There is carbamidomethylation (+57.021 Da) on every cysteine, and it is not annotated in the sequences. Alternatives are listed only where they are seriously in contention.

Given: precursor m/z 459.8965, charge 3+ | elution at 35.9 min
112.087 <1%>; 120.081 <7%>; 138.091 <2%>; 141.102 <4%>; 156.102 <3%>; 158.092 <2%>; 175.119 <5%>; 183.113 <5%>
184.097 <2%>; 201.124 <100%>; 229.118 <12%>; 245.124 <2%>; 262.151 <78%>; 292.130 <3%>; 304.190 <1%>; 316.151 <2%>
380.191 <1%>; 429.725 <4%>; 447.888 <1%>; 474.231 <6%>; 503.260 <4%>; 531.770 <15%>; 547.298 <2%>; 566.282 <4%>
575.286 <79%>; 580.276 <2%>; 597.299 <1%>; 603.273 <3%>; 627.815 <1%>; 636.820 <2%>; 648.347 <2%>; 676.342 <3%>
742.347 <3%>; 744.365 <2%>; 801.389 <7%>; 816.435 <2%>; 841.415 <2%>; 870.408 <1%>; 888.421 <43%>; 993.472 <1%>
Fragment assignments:
a2+: 201.124
y10++: 575.286
y2+: 262.151
y9++: 531.770
b2+: 229.118
immonium F: 120.081
y4+: 474.231
y1+: 175.119
y7++: 429.725
y8++: 503.260
y10-H2O++: 566.282
int. SGF: 292.130
y6-NH3+: 742.347
y5+: 603.273
y2-NH3+: 245.124
y1-NH3+: 158.092
y7-NH3+: 841.415
b3+: 316.151
y6++: 380.191
immonium R-NH3: 112.087
Candidates, best first:
1) DLSGFVREPDSR - secure, 99%
Modified residues: none | Formula: C58H92N18O21 | Calculated monoisotopic mass: 1376.6684 Da | Precursor mass error: -0.6 ppm | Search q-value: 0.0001 | Taxon: Synechocystis sp. | Measured neutral mass: 1376.668 Da | Order taken from the database: D1-L2, P9-D10

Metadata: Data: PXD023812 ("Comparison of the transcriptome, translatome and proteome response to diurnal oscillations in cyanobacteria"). Source species: Synechocystis sp. PCC 6803 substr. GT-I. Recorded for this sample: strain: PCC 6803 substrain GT-I; material: cells; medium: BG-11; setting: turbidostat photobioreactor, artificial day-night light regime, 7% CO2. Digestion was done with trypsin. Spectra were recorded on Q Exactive HF using HCD fragmentation.